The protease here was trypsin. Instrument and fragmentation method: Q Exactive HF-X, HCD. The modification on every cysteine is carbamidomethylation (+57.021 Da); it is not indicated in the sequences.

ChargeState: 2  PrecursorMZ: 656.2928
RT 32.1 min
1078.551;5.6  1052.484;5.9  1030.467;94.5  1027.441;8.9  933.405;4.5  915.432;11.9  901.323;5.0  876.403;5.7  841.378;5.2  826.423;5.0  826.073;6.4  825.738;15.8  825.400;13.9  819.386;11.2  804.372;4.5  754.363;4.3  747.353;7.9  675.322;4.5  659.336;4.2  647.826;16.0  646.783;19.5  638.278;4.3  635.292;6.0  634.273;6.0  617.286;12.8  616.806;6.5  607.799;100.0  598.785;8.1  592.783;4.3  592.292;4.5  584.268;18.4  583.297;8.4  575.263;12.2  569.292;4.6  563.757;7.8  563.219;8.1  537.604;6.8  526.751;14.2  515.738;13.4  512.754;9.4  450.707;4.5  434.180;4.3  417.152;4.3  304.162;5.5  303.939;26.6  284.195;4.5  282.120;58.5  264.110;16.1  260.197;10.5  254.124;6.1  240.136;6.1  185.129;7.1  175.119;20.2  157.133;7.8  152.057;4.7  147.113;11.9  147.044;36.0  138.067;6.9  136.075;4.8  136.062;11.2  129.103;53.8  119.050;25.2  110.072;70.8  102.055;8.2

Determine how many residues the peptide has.
11 residues.

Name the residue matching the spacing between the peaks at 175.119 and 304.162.
Gap of 129.043 observed, consistent with residue mass 129.043 for glutamate (E).

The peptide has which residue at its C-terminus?
Arginine, R.

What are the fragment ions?
102.055 -> imm(E) | 110.072 -> imm(H) | 175.119 -> y1 | 254.124 -> a3 | 264.110 -> b3-H2O | 282.120 -> b3 | 304.162 -> y2 | 515.738 -> y8++ | 575.263 -> y9-H2O++ | 584.268 -> y9++ | 804.372 -> y6 | 933.405 -> y7 | 1030.467 -> y8

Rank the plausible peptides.
SGHPEEEELER (prob. 99%)
Probable co-eluting peptide: ALVADSHPESER, charge 2, m/z 655.82; its peaks: 185.129 -> b2 | 284.195 -> b3 | 617.286 -> y5 | 841.378 -> y7 | 1027.441 -> y9